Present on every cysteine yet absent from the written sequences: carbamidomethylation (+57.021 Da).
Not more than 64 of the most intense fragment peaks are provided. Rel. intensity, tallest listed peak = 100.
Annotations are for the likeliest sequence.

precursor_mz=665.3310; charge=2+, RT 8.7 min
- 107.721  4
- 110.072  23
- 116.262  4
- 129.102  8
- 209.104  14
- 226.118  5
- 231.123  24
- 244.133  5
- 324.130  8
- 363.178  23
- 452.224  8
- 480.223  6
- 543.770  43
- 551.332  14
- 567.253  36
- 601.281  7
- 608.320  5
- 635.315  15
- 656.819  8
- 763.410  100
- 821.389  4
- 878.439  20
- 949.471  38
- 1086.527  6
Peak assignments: {"551.33": "y4", "763.41": "y6", "878.44": "y7", "949.47": "y8", "1086.53": "y9", "543.77": "y9 2+", "244.13": "b2", "452.22": "b4", "567.25": "b5", "129.10": "y1-H2O", "226.12": "b2-H2O", "363.18": "b3-H2O", "656.82": "parent-NH3 2+", "209.10": "internal-HA", "324.13": "internal-HAD", "110.07": "H immonium"}
Candidates, best first:
1. DKHADPDFTRK, 0.99
Modified residues: none | Formula: C57H88N18O19 | Calculated monoisotopic mass: 1328.6473 Da | Explained intensity: 84% | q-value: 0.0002 | Source protein: Inter-alpha-trypsin inhibitor heavy chain H2 (ITIH2, P19823) | Neutral mass: 1328.647 Da | Residues whose order the peaks leave open: D1-K2, P6-D7, F8-K11

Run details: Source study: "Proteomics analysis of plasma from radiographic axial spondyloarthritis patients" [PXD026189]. The biological source of the sample is Homo sapiens. Plasma proteomics of biologic-naive axial spondyloarthritis patients before and during treatment with the TNF inhibitor adalimumab, sampled at baseline, day 3-5, week 2 and week 14. Patients were classified as responders or non-responders by ASAS20 at week 14 to find markers of treatment effect and response. Enzyme: trypsin. The mass spectrometer used for acquisition was Q Exactive HF.